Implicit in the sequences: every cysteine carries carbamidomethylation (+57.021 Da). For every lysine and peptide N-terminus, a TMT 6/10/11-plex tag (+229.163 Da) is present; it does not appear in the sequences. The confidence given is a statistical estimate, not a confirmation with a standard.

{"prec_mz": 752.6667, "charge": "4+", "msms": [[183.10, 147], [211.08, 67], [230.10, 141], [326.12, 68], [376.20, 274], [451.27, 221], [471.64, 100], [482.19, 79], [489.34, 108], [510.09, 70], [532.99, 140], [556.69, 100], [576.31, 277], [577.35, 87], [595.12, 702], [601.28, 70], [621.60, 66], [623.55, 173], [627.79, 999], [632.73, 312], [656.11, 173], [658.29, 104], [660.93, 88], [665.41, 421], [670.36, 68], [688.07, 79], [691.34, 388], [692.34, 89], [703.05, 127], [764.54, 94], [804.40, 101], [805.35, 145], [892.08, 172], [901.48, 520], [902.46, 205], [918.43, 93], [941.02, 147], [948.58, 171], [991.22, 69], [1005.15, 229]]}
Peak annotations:
376.20  y1 +K
489.34  y2 +L
576.31  y3 +S
691.34  y4 +D
804.40  y5 +L
901.48  y6 +P
451.27  y6++
658.29  b4
805.35  b5 +F
918.43  b6 +L
764.54  b9++ +HKD
941.02  b12++ +S[+79.9663]AD
627.79  b12+++
665.41  b13+++ +L
892.08  b12-H3PO4++
595.12  b12-H3PO4+++
948.58  b13-H3PO4++
632.73  b13-H3PO4+++
1005.15  b14-H3PO4++
670.36  b14-H3PO4+++
703.05  b14+++ or b15-H3PO4+++
577.35  y3 13C
692.34  y4 13C
902.46  y6 13C
Potential peptides:
1. QATQFLHKDS[+79.9663]ADLLPLDSLK (confident)
PTMs: phosphorylation on S10; Backbone bonds with an ion: 12 of 19; Neutral mass: 3006.638 Da; Residues the ladder does not order: Q1-Q4, H7-D9, S10-D12

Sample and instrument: Sample organism: Homo sapiens. Experimental condition: material: liver biopsy; clinical group: chronic hepatitis C virus infection; treatment: before and after direct-acting antiviral therapy mixed in TMT plex. MS/MS acquired on Orbitrap Fusion. Fragment m/z values are accurate only to about 0.5.